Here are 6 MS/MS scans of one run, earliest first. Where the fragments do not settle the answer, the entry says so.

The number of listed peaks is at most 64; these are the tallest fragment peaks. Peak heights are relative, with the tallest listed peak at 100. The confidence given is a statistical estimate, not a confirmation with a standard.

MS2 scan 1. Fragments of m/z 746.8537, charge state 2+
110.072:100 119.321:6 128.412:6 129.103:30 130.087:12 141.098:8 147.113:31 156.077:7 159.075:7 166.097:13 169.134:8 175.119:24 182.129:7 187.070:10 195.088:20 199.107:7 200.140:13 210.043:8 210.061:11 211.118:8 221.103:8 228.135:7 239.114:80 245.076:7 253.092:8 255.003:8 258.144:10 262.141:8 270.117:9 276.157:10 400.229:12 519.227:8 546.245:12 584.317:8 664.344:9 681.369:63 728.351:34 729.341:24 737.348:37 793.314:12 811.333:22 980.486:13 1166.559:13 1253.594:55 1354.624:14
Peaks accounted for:
- imm(H), 110.072
- b(2), 239.114
- y(7), 681.369
- y(13), 1253.594
- parent-H2O^2+, 737.348
- y(1), 175.119
- b(8), 811.333
- y(14), 1354.624
- y(12), 1166.559
- y(10), 980.486
- y(4), 400.229
- b(8)-H2O, 793.314
- int(GE), 187.070
- y(7)-NH3, 664.344
- a(2), 211.118
- y(6), 584.317
- b(2)-H2O, 221.103
- int(GE-CO), 159.075
Rank 1: HTSGENGQPPSPAGR as its M+1 isotope
Probability: 99%
Close rivals: -
Chemical formula: C60H94N22O23 | Theoretical neutral mass: 1490.6862 Da | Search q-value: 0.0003 | Protein: Not3 domain-containing protein (ntl-3, G5EFX8) | Precursor neutral mass: 1491.693 Da (M+1 peak)

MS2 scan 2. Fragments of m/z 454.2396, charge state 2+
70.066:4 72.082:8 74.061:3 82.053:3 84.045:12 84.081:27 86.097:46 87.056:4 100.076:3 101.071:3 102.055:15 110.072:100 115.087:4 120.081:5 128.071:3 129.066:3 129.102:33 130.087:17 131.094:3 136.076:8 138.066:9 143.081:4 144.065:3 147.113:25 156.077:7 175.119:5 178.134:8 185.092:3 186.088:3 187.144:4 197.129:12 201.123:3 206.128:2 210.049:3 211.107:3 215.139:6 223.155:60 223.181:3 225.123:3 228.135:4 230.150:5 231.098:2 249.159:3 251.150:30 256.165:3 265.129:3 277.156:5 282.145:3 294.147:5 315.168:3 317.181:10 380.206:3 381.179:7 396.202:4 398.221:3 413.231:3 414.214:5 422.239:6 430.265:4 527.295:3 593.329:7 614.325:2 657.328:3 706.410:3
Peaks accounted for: -
Rank 1: no confident match
Precursor neutral mass: 906.465 Da

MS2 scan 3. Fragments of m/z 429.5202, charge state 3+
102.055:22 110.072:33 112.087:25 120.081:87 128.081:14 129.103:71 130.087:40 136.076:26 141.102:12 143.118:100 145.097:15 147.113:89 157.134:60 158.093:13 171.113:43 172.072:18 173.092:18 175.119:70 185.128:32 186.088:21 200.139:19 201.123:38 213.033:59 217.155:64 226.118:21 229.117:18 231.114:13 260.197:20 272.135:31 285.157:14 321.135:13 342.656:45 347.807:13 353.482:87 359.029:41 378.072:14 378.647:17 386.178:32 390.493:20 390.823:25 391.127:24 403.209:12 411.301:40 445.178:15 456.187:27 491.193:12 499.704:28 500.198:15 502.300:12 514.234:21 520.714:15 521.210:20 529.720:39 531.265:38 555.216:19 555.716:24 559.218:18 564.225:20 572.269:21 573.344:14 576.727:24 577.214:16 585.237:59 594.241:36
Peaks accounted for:
- imm(F), 120.081
- y(8)^3+, 353.482
- y(1), 175.119
- y(9)-H2O^2+, 585.237
- y(8)^2+, 529.720
- y(4), 531.265
- a(2), 201.123
- y(9)^2+, 594.241
- y(3)-NH3, 386.178
- y(2)-NH3, 272.135
- y(7)^2+, 456.187
- imm(R-NH3), 112.087
- y(6)-NH3^2+, 391.127
- imm(E), 102.055
- y(4)-NH3, 514.234
- y(8)-NH3^2+, 521.210
- b(2), 229.117
- y(8)-H2O^2+, 520.714
- y(1)-NH3, 158.093
- y(3), 403.209
Rank 1: VEFINDQNNR and a calcium ion in place of two protons (+37.947 Da), position not fixed by the fragments
Probability: 90%
Close rivals: -
Protein: Small ribosomal subunit protein eS28 (rps-28, Q95Y04) | Precursor neutral mass: 1285.539 Da

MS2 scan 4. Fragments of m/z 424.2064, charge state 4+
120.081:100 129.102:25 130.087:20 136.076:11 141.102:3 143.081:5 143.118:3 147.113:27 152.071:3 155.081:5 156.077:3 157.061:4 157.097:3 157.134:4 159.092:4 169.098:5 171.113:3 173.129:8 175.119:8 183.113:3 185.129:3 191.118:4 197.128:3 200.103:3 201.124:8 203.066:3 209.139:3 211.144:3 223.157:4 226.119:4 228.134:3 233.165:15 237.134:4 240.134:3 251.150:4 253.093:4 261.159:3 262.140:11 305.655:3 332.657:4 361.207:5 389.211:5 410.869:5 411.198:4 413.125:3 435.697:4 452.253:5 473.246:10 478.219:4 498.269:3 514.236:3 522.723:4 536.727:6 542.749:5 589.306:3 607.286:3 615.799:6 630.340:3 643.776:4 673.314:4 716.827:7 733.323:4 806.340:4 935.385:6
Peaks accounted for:
- imm(F), 120.081
- y(1), 147.113
- y(1)-H2O, 129.102
- y(1)-NH3, 130.087
- a(2), 233.165
- y(2), 262.140
- int(LS-CO), 173.129
- int(LS), 201.124
- y(12)^2+, 716.827
- y(10)^2+, 615.799
- y(10)^3+, 410.869
- y(3), 361.207
- int(HV), 237.134
- y(12)^3+, 478.219
- y(11)^2+, 673.314
- int(LS-H2O), 183.113
- int(SD), 203.066
- b(2), 261.159
- int(HV-CO), 209.139
- y(4), 498.269
- y(10)-NH3^2+, 607.286
Rank 1: FLSDERGFNEHVDK as its M+1 isotope
Probability: 99%
Close rivals: -
Chemical formula: C74H109N21O25 | Theoretical neutral mass: 1691.7903 Da | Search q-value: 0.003 | Protein: E1 ubiquitin-activating enzyme (uba-1, Q27481) | Precursor neutral mass: 1692.796 Da (M+1 peak)

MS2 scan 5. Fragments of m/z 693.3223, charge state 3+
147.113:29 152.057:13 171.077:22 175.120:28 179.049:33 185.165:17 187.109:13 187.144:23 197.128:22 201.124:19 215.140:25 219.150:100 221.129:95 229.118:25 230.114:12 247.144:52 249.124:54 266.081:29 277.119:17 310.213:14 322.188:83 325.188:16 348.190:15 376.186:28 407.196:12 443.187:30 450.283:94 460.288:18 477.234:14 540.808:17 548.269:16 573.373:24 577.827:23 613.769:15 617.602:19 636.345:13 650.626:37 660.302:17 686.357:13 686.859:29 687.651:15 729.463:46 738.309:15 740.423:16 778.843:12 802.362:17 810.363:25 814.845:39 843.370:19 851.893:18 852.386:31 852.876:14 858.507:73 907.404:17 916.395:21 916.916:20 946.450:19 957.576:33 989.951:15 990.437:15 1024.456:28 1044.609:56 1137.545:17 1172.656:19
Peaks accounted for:
- a(2), 219.150
- y(3), 450.283
- b(2), 247.144
- y(1), 147.113
- b(3), 376.186
- y(16)^2+, 916.395
- y(15)-NH3^2+, 843.370
- y(15)^2+, 851.893
- y(17)^3+, 660.302
- y(16)-H2O^2+, 907.404
- y(14)^2+, 802.362
- y(17)^2+, 989.951
- parent-NH3^3+, 687.651
- a(3), 348.190
- y(5), 636.345
Rank 1: VFEVSLGDLNNSEADFRK plus a calcium ion in place of two protons (+37.947 Da), site not determined
Probability: 40%
Close rivals: something unlisted, probability 60%
Precursor neutral mass: 2076.945 Da

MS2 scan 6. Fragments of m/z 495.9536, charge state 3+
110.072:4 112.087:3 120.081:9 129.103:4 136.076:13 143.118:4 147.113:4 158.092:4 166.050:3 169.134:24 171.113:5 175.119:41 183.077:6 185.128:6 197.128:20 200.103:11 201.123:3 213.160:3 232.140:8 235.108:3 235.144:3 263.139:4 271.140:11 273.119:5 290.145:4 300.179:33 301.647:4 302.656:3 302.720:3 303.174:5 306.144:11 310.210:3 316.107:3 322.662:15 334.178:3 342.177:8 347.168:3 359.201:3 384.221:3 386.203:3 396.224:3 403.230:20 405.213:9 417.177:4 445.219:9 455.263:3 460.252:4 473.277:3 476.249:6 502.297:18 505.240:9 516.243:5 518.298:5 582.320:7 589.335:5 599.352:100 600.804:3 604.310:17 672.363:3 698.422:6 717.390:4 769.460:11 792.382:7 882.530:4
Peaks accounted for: -
Rank 1: none found
Precursor neutral mass: 1484.839 Da

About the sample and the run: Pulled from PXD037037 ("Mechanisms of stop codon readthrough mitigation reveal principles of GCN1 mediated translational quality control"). Species listed for the study: Caenorhabditis elegans and Homo sapiens. The proteins were cleaved with trypsin. Instrument: Q Exactive HF (fragmentation by HCD).